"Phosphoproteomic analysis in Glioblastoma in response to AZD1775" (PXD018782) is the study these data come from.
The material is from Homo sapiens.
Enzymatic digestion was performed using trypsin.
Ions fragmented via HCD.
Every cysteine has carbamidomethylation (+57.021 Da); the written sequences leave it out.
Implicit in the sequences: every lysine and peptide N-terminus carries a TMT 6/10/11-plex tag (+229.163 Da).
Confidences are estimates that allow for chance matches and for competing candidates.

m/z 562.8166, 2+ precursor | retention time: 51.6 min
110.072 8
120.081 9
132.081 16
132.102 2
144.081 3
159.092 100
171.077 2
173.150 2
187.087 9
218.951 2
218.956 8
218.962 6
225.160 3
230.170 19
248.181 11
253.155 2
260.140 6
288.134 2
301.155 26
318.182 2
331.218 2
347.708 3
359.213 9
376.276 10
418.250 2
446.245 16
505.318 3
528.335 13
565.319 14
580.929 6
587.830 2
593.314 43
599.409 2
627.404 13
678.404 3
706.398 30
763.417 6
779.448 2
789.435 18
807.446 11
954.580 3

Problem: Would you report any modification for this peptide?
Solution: No reportable modification.

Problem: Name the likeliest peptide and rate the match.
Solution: ESFLTWL 99%

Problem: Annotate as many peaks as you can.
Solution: 159.092 Imm-W, 593.314 b3, 706.398 b4, 230.170 tag ion, 789.435 b5-H2O, 446.245 b2, 565.319 a3, 807.446 b5, 120.081 Imm-F, 359.213 b1, 260.140 int(TW-CO), 678.404 a4, 318.182 y2, 779.448 a5, 132.102 y1, 288.134 int(TW), 418.250 a2, 331.218 a1